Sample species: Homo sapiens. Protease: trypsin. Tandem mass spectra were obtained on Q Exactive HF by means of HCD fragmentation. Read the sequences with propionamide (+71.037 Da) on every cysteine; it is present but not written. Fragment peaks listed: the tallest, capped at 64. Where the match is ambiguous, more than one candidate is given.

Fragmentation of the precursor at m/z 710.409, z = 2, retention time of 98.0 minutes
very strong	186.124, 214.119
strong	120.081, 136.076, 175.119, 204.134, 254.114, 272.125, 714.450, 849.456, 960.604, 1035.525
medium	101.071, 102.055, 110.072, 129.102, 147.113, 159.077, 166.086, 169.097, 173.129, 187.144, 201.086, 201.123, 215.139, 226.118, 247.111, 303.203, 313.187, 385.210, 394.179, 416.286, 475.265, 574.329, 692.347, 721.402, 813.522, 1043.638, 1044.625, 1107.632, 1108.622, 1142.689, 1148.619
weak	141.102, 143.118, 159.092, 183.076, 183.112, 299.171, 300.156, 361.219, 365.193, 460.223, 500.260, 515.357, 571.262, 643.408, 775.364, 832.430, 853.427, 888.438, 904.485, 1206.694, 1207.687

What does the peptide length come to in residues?
Residue count: 13.

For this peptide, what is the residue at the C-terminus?
It is lysine (K).

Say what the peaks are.
y1 147.113; y2 204.134; y3 303.203; y4 416.286; y5 515.357; y6 643.408; y7 714.450; y8 813.522; y10 1107.632; y11 1206.694; b2 214.119; b3 313.187; b4 460.223; y1-H2O 129.102; y11-CH4SO 1142.689; b8-NH3 888.438; a2 186.124; int(VAQ) 299.171; int(VM[Oxidation]F) 394.179; Imm-Q 101.071; Imm-F 120.081; y11 13C 1207.687

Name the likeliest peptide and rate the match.
NVVM[Oxidation]FVAQVLVGK (very strong, 99%)

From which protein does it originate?
Zinc finger CCCH-type antiviral protein 1 (ZC3HAV1, Q7Z2W4), residues 837 to 849.

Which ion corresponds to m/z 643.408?
The peak at m/z 643.408 comes from y6, that is, the last 6 residues (QVLVGK), charge 1+.

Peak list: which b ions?
b2, b3 and b4.

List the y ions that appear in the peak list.
y1, y2, y3, y4, y5, y6, y7, y8, y10 and y11.